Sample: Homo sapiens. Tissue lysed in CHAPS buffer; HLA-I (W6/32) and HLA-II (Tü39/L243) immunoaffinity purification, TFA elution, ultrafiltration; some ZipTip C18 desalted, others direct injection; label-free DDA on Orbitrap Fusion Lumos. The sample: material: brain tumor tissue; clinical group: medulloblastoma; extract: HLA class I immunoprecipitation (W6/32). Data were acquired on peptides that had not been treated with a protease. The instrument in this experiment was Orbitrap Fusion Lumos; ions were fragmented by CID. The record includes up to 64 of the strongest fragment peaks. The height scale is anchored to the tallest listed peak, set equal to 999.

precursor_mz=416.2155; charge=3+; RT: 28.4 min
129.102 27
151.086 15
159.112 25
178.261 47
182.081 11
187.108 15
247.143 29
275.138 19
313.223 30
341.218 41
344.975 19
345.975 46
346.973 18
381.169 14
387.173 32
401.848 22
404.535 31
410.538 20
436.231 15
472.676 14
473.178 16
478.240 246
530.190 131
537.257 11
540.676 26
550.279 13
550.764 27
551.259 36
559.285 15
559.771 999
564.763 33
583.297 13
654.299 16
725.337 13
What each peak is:
- 436.231: y3
- 583.297: y4
- 478.240: y7^2+
- 559.771: y8^2+
- 550.764: y8-H2O^2+
- 551.259: y8-NH3^2+
- 275.138: b2-NH3
- 410.538: precursor-NH3^3+
Proposed peptide: KYSREFFNR
Match confidence: 99%
Molecular formula: C57H83N17O15 | Calculated mass: 1245.6255 Da | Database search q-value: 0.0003 | Species: Homo sapiens | Precursor neutral mass: 1245.625 Da | Order taken from the database: S3-E5, F7-R9